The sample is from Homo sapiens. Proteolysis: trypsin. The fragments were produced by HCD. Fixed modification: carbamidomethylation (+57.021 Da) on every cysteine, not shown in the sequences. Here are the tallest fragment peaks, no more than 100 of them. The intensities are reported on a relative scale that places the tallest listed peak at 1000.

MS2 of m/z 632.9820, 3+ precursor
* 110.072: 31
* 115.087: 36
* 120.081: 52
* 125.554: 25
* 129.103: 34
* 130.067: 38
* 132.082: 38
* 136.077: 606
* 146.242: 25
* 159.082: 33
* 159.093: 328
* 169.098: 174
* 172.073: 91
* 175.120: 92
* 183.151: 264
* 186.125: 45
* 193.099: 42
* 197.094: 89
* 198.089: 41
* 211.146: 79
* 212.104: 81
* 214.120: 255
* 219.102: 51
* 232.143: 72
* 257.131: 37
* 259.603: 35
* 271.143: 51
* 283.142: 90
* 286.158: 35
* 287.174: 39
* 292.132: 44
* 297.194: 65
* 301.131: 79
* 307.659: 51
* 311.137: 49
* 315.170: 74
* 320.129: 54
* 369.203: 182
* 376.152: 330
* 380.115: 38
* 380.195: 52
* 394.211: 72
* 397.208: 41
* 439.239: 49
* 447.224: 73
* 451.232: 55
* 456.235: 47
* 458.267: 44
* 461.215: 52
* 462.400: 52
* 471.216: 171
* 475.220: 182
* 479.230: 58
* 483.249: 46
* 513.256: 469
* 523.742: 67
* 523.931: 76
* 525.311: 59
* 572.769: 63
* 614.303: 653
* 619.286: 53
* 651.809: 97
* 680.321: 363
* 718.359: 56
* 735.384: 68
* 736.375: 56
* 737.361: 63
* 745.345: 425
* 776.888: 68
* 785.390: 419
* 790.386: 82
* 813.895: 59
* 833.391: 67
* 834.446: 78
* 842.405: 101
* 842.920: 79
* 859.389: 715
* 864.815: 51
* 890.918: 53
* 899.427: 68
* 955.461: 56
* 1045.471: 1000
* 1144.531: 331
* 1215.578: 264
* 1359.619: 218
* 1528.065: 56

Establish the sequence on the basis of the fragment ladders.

The precursor sits at m/z 632.9820 with charge 3+, so the neutral mass is 1895.924 Da.

y-ion series, C-terminus onward, starting at 19.018 (water plus a proton):
y1 175.120: +156.102 = R
y2 232.143: +57.023 = G
y3 369.203: +137.060 = H
y4 456.235: +87.032 = S
y5 513.256: +57.021 = G
y6 614.303: +101.047 = T
y7 745.345: +131.042 = M
y8 859.389: +114.044 = N
y9 1045.471: +186.082 = W
y10 1144.531: +99.060 = V
y11 1215.578: +71.047 = A
y13 1359.619: +144.041 = a gap consistent with G + S
What is left from the last y ion to MH+: 537.31 = a gap (residues unknown)

With a proton (1.007) as the starting point, the b ladder from the N-terminus reads:
b2 214.120: +213.113 = a gap consistent with G + R, or N + V
b3 271.143: +57.023 = G

Between the cleavages of b 271.143 and y 1359.619, by the precursor mass: 267.18 = a gap (residues unknown)

From these steps alone: [gap 213.113]G[gap 267.18][gap 144.041]AVWNMTGSHGR.

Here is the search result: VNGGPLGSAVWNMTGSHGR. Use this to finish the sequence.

VN weighs 213.111, for the gap of 213.113.
GPL weighs 267.158, for the gap of 267.18.
GS weighs 144.053, for the gap of 144.041.
Its calculated mass is 1895.906 Da, and the precursor gives 1895.924.

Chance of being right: 0.99
Fragment assignments:
* 110.072 = immonium H
* 159.093 = immonium W
* 172.073 = internal NG
* 175.120 = y1
* 183.151 = internal PL-CO
* 186.125 = a2
* 197.094 = b2-NH3
* 211.146 = internal PL
* 212.104 = internal GGP
* 214.120 = b2
* 232.143 = y2
* 257.131 = y5^2
* 271.143 = b3
* 286.158 = internal VW
* 301.131 = internal WN
* 307.659 = y6^2
* 311.137 = b4-NH3
* 315.170 = internal GSAV
* 369.203 = y3
* 456.235 = y4
* 513.256 = y5
* 572.769 = y10^2
* 614.303 = y6
* 651.809 = y12^2
* 680.321 = y13^2
* 735.384 = b9-H2O
* 736.375 = b9-NH3
* 745.345 = y7
* 776.888 = y15-NH3^2
* 785.390 = y15^2
* 813.895 = y16^2
* 833.391 = b17^2
* 834.446 = b10-H2O
* 842.405 = y17^2
* 859.389 = y8
* 890.918 = y18-NH3^2
* 899.427 = y18^2
* 1045.471 = y9
* 1144.531 = y10
* 1215.578 = y11
* 1359.619 = y13